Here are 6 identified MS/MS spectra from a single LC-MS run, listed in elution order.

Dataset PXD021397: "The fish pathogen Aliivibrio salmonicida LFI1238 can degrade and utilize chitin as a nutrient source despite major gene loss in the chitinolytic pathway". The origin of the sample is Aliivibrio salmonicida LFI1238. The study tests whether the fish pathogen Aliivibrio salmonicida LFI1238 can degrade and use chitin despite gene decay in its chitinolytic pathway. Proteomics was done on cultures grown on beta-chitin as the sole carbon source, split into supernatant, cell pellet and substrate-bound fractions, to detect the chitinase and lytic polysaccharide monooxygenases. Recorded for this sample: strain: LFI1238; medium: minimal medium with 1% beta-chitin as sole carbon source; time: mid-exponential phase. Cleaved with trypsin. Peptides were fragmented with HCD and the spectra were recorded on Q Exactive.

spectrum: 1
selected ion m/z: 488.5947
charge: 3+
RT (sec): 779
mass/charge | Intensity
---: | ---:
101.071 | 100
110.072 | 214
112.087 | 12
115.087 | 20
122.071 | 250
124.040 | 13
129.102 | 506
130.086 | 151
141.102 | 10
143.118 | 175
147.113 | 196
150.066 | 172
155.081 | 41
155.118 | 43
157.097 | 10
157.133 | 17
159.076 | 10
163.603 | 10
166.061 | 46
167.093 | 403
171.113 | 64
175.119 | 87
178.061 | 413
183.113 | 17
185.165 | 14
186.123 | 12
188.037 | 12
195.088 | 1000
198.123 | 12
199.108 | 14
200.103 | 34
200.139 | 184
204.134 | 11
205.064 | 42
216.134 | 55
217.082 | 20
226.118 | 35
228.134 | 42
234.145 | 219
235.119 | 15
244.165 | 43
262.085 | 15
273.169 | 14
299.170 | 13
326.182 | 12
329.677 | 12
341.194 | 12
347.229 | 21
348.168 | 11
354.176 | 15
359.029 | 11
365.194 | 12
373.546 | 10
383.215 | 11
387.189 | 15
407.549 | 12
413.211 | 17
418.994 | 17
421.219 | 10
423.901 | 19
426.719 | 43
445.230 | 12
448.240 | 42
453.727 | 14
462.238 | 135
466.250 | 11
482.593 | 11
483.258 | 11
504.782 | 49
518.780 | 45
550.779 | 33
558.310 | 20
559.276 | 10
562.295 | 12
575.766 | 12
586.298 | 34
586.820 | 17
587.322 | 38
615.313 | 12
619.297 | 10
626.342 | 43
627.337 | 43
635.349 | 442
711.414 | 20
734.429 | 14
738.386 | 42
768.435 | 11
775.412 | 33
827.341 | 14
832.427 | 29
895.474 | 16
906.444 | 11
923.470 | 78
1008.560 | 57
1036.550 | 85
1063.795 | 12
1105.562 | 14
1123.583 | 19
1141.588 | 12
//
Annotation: 147.113 is y(1) +K, 234.145 is y(2) +S, 347.229 is y(3) +L, 558.310 is y(10)++, 586.820 is y(11)++ +G, 635.349 is y(12)++ +P, 423.901 is y(12)+++, 195.088 is b(2) +GH, 559.276 is b(11)++, 129.102 is y(1)-H2O, 130.086 is y(1)-NH3, 216.134 is y(2)-H2O, 626.342 is y(12)-H2O++, 167.093 is a(2), 482.593 is precursor-H2O+++, 155.081 is int. PG, 200.103 is int. AQ, 226.118 is int. PGA, 235.119 is int. HP, 299.170 is int. NAL, 354.176 is int. PGAQ, 101.071 is immonium Q, 110.072 is immonium H, 112.087 is immonium R-NH3
Proposed peptide: GHPGAQIRDNALSK
Match confidence: 90%
Also possible: none in contention
Calculated monoisotopic mass: 1462.7641 Da
From protein: Phosphomethylpyrimidine synthase (thiC, B6EGV1)
Position in protein: 526-539

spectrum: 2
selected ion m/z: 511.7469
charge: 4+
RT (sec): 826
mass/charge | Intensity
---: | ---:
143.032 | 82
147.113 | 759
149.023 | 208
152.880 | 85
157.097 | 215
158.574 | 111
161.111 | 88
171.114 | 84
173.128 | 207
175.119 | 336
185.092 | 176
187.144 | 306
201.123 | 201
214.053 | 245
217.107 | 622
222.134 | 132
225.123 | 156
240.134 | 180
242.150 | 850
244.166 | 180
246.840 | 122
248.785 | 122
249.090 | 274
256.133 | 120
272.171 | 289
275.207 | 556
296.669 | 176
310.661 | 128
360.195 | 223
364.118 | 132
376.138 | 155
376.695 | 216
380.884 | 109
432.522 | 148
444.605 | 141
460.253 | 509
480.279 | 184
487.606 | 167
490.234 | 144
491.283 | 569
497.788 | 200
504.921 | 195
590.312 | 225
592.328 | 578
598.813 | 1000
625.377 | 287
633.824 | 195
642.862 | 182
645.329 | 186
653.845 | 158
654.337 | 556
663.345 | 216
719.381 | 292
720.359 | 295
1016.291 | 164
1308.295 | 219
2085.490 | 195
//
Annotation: 147.113 is y(1) +K, 275.207 is y(2) +K, 491.283 is y(4) +SE, 592.328 is y(5) +T, 296.669 is y(5)++, 497.788 is y(8)++ +RFV, 598.813 is y(10)++ +SD, 720.359 is y(12)++ +DQ, 242.150 is b(2) +IQ, 490.234 is b(4) +TM[+15.9949], 653.845 is y(11)-H2O++, 654.337 is y(11)-NH3++, 225.123 is b(2)-NH3, 173.128 is int. VT-CO, 201.123 is int. VT, 249.090 is int. TM[+15.9949], 364.118 is int. TM[+15.9949]D
Proposed peptide: IQTM[+15.9949]DDQSDRFVTSEKK
Match confidence: 99%
Also possible: none in contention
Calculated monoisotopic mass: 2042.9579 Da
From protein: Protein HflC (hflC, B6EMQ4)
Position in protein: 69-85

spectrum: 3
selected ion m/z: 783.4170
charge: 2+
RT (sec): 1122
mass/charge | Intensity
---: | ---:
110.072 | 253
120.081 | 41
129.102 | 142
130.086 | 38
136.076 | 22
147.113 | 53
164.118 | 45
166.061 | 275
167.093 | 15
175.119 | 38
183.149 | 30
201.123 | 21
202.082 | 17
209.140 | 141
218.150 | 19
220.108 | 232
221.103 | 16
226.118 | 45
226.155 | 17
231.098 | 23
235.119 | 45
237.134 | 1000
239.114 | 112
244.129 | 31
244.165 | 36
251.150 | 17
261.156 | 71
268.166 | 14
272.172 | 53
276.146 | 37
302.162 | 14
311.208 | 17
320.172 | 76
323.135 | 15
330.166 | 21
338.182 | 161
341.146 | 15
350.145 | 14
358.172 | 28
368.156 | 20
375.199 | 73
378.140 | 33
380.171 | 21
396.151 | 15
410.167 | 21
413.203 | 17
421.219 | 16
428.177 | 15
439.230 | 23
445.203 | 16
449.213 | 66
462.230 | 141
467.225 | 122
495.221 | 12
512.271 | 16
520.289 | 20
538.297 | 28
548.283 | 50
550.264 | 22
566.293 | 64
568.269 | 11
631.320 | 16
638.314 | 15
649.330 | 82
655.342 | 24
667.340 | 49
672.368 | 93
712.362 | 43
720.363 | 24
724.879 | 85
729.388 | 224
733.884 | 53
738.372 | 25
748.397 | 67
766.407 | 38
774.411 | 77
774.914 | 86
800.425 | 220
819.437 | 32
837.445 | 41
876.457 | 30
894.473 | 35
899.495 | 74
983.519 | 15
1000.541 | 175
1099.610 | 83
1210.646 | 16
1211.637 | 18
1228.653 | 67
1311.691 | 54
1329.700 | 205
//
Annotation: 147.113 is y(1) +K, 261.156 is y(2) +N, 375.199 is y(3) +N, 462.230 is y(4) +S, 672.368 is y(6) +PL, 729.388 is y(7) +G, 800.425 is y(8) +A, 899.495 is y(9) +V, 1000.541 is y(10) +T, 1099.610 is y(11) +V, 1228.653 is y(12) +E, 1329.700 is y(13) +T, 733.884 is y(14)++ +H, 237.134 is b(2) +VH, 338.182 is b(3) +T, 467.225 is b(4) +E, 566.293 is b(5) +V, 667.340 is b(6) +T, 766.407 is b(7) +V, 837.445 is b(8) +A, 894.473 is b(9) +G, 129.102 is y(1)-H2O, 130.086 is y(1)-NH3, 244.129 is y(2)-NH3, 358.172 is y(3)-NH3, 445.203 is y(4)-NH3, 655.342 is y(6)-NH3, 712.362 is y(7)-NH3, 983.519 is y(10)-NH3, 1210.646 is y(12)-H2O, 1211.637 is y(12)-NH3, 1311.691 is y(13)-H2O, 724.879 is y(14)-H2O++, 320.172 is b(3)-H2O, 449.213 is b(4)-H2O, 548.283 is b(5)-H2O, 649.330 is b(6)-H2O, 748.397 is b(7)-H2O, 819.437 is b(8)-H2O, 876.457 is b(9)-H2O, 209.140 is a(2), 439.230 is a(4), 538.297 is a(5), 774.411 is precursor-H2O++, 201.123 is int. VT, 202.082 is int. SN, 221.103 is int. HT-H2O, 226.118 is int. AGP, 231.098 is int. TE, 239.114 is int. HT, 268.166 is int. GPL, 330.166 is int. TEV, 350.145 is int. HTE-H2O, 368.156 is int. HTE, 110.072 is immonium H, 774.914 is precursor-H2O++ isotope
Proposed peptide: VHTEVTVAGPLSNNK
Match confidence: 99%
Also possible: none in contention
Calculated monoisotopic mass: 1564.8209 Da
From protein: Pyruvate kinase (pykA, B6ERK0)
Position in protein: 146-160

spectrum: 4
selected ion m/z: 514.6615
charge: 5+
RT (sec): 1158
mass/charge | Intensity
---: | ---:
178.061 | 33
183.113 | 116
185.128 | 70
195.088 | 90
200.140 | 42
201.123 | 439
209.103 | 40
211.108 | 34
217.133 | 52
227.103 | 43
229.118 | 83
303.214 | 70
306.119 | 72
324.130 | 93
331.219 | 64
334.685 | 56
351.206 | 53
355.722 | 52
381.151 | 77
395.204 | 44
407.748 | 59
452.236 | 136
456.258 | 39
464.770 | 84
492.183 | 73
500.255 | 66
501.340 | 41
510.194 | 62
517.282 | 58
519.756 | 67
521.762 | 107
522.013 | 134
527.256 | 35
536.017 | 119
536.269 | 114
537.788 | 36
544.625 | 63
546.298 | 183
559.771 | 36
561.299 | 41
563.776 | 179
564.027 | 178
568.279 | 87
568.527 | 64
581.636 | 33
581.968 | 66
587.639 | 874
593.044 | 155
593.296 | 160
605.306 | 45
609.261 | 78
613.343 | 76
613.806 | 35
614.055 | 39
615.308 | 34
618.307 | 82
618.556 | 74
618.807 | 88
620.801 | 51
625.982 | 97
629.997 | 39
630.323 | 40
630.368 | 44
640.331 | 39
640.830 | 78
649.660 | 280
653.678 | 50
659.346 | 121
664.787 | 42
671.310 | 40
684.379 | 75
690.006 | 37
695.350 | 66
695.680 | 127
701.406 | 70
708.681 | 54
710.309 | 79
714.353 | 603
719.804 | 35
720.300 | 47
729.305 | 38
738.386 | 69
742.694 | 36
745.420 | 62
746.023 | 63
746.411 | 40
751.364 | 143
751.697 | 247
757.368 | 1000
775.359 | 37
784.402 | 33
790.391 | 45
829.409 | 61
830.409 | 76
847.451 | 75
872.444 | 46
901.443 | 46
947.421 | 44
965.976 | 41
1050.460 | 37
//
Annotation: 331.219 is y(2) +RR, 517.282 is y(4) +GE, 630.368 is y(5) +L, 701.406 is y(6) +A, 351.206 is y(6)++, 407.748 is y(7)++ +I, 464.770 is y(8)++ +N, 546.298 is y(9)++ +Y, 659.346 is y(11)++ +PE, 738.386 is y(13)++ +GT, 544.625 is y(14)+++ +R, 587.639 is y(15)+++ +E, 625.982 is y(16)+++ +D, 649.660 is y(17)+++ +A, 695.350 is y(18)+++ +H, 714.353 is y(19)+++ +G, 757.368 is y(20)+++ +E, 790.391 is y(21)+++ +V, 201.123 is b(2) +VT, 500.255 is y(4)-NH3, 613.343 is y(5)-NH3, 684.379 is y(6)-NH3, 456.258 is y(8)-NH3++, 537.788 is y(9)-NH3++, 872.444 is y(15)-NH3++, 183.113 is b(2)-H2O, 605.306 is b(6)-H2O, 185.128 is int. IA, 195.088 is int. GH, 209.103 is int. HA, 211.108 is int. VE-H2O, 227.103 is int. PE, 229.118 is int. VE, 306.119 is int. EGH-H2O, 324.130 is int. EGH, 381.151 is int. GHAD, 695.680 is y(18)+++ isotope
Proposed peptide: VTVEGHADERGTPEYNIALGERR
Match confidence: 99%
Also possible: none in contention
Calculated monoisotopic mass: 2568.2681 Da
From protein: Peptidoglycan-associated lipoprotein (pal, B6EGK4)
Position in protein: 115-137

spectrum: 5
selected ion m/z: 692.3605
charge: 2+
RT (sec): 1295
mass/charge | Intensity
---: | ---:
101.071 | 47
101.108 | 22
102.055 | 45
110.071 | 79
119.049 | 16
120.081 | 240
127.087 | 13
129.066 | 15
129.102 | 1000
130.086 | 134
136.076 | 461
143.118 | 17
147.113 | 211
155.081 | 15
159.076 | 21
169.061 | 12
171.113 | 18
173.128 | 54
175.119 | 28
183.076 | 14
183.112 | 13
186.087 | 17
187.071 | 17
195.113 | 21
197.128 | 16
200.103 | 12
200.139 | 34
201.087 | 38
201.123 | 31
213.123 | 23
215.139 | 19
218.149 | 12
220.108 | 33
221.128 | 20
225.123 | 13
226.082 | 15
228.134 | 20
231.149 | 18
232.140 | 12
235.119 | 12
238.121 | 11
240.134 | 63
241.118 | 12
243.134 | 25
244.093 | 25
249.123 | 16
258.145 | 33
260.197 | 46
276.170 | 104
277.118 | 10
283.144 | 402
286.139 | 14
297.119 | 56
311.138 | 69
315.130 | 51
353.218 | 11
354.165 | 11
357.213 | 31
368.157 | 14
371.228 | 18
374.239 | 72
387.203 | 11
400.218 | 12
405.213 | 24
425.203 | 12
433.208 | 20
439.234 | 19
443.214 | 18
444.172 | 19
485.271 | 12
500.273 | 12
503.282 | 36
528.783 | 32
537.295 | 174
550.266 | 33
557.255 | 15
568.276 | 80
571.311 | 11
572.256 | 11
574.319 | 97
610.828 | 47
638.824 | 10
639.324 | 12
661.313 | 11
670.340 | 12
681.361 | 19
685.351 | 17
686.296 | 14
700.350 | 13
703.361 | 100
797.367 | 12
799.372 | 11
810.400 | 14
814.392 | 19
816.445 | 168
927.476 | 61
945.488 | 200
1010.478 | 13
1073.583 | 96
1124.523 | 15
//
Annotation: 147.113 is y(1) +K, 260.197 is y(2) +I, 374.239 is y(3) +N, 503.282 is y(4) +E, 574.319 is y(5) +A, 703.361 is y(6) +E, 816.445 is y(7) +L, 945.488 is y(8) +E, 1073.583 is y(9) +K, 537.295 is y(9)++, 610.828 is y(10)++ +F, 311.138 is b(2) +YF, 439.234 is b(3) +K, 568.276 is b(4) +E, 681.361 is b(5) +L, 810.400 is b(6) +E, 1010.478 is b(8) +AE, 1124.523 is b(9) +N, 129.102 is y(1)-H2O, 130.086 is y(1)-NH3, 357.213 is y(3)-NH3, 485.271 is y(4)-H2O, 685.351 is y(6)-H2O, 927.476 is y(8)-H2O, 528.783 is y(9)-NH3++, 550.266 is b(4)-H2O, 283.144 is a(2), 183.076 is int. EA-H2O, 200.139 is int. NI-CO, 201.087 is int. EA, 215.139 is int. EL-CO, 225.123 is int. EL-H2O, 226.082 is int. EN-H2O, 228.134 is int. NI, 240.134 is int. KE-H2O, 243.134 is int. EL, 244.093 is int. EN, 258.145 is int. KE, 276.170 is int. FK, 297.119 is int. AEN-H2O, 315.130 is int. AEN, 353.218 is int. KEL-H2O, 371.228 is int. KEL, 387.203 is int. FKE-H2O, 405.213 is int. FKE, 443.214 is int. ELEA, 444.172 is int. EAEN, 500.273 is int. KELE, 101.108 is immonium K, 102.055 is immonium E, 120.081 is immonium F, 136.076 is immonium Y
Proposed peptide: YFKELEAENIK
Match confidence: 99%
Also possible: none in contention
Calculated monoisotopic mass: 1382.7082 Da
From protein: Glucosamine-6-phosphate deaminase (nagB, B6EN78)
Position in protein: 254-264

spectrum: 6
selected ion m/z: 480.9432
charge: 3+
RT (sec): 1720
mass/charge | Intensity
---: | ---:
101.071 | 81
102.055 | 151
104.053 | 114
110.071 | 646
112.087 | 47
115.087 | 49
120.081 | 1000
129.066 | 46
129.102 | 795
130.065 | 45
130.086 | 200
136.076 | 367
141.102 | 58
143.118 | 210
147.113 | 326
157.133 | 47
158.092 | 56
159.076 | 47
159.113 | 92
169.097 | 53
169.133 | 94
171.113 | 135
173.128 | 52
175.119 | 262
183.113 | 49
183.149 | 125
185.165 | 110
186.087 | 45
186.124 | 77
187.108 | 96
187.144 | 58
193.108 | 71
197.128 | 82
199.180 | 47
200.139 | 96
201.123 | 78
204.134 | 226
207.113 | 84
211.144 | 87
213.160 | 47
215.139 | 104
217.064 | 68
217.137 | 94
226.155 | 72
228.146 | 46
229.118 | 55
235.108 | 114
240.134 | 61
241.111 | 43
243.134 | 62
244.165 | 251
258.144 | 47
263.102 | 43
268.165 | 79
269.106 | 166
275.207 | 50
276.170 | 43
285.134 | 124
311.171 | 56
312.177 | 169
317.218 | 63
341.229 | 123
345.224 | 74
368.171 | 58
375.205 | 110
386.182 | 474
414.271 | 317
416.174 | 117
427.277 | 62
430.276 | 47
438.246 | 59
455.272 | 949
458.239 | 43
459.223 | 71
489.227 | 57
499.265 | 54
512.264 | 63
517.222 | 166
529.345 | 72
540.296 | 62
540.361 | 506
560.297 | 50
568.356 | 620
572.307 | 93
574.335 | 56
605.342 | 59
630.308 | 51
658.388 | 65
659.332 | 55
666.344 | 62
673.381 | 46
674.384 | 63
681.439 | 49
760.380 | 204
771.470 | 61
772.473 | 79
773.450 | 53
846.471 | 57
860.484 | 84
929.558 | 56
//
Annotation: 147.113 is y(1) +K, 244.165 is y(2) +P, 375.205 is y(3) +M, 512.264 is y(4) +H, 659.332 is y(5) +F, 760.380 is y(6) +T, 228.146 is b(2) +RA, 341.229 is b(3) +I, 455.272 is b(4) +N, 568.356 is b(5) +I, 681.439 is b(6) +L, 929.558 is b(8) +TF, 129.102 is y(1)-H2O, 130.086 is y(1)-NH3, 226.155 is y(2)-H2O, 438.246 is b(4)-NH3, 276.170 is b(5)-NH3++, 427.277 is a(4), 540.361 is a(5), 368.171 is int. TFH-H2O, 386.182 is int. TFH, 416.174 is int. FHM, 499.265 is int. LTFH, 517.222 is int. TFHM, 104.053 is immonium M, 110.071 is immonium H, 112.087 is immonium R-NH3, 120.081 is immonium F
Proposed peptide: RAINILTFHMPK
Match confidence: 99%
Also possible: none in contention
Calculated monoisotopic mass: 1439.8071 Da
From protein: Isopentenyl-diphosphate delta-isomerase (VSAL_II0593, B6ERL4)
Position in protein: 133-144